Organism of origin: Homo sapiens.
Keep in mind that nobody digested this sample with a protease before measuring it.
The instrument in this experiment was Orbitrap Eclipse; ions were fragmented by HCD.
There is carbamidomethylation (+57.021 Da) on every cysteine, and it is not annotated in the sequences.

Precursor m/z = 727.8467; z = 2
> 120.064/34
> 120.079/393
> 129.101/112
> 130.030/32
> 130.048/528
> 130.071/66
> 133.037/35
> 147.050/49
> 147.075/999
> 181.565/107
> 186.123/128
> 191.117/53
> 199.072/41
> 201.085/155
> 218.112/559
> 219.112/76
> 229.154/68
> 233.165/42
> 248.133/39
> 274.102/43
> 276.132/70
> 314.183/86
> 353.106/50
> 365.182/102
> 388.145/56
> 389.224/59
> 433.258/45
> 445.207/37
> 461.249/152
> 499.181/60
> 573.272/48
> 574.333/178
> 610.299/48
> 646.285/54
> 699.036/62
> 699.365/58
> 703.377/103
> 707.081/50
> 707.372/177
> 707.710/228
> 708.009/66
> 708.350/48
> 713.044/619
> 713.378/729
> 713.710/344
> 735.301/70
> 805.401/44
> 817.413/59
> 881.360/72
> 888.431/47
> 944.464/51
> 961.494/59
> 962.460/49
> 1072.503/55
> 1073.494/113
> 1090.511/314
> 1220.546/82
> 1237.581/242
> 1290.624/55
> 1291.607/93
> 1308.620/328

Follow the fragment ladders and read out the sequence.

At charge 2+, a precursor m/z of 727.8467 gives a neutral mass of 1453.679 Da.

y series read C-terminus first; origin at water plus a proton (19.018):
y1 147.075: +128.057 = Q
y2 218.112: +71.037 = A
y3 365.182: +147.070 = F
y ion 881.360: +516.178 = a gap that this step does not resolve
Remaining mass between the last y ion and MH+: 573.33 = a gap that this step does not resolve

With a proton (1.007) as the starting point, the b ladder from the N-terminus reads:
b2 186.123: +185.116 = possibly G + K
b3 314.183: +128.060 = Q
b4 461.249: +147.066 = F
b5 574.333: +113.084 = L/I
b6 703.377: +129.044 = E
b7 817.413: +114.036 = N
b ion 1090.511: +273.098 = possibly C(+57.02) + L/I, or S + W
b ion 1237.581: +147.070 = F
b ion 1308.620: +71.039 = A
What remains between the final b ion and the whole peptide (MH+, less water)? 128.06 = Q

So far the sequence reads [gap 185.116]QFLEN[gap 273.098]FAQ, with masses in place of the unread parts. Mass does not tell L from I, so L stands for either.

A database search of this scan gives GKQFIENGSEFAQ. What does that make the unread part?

185.116 = GK (calculated 185.116)
273.098 = GSE (calculated 273.096)
Total: 1453.684 Da calculated, 1453.679 Da from the precursor.

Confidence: 0.99
Peak assignments: 120.079 imm. F, 130.048 y1-NH3, 147.075 y1, 186.123 b2, 191.117 int(FA-CO), 201.085 y2-NH3, 218.112 y2, 219.112 int(FA), 274.102 int(GSE), 276.132 int(QF), 314.183 b3, 365.182 y3, 388.145 int(ENGS), 433.258 a4, 461.249 b4, 574.333 b5, 703.377 b6, 735.301 y7-NH3, 817.413 b7, 881.360 y8, 1072.503 b10-H2O, 1073.494 b10-NH3, 1090.511 b10, 1220.546 b11-NH3, 1237.581 b11, 1290.624 b12-H2O, 1291.607 b12-NH3, 1308.620 b12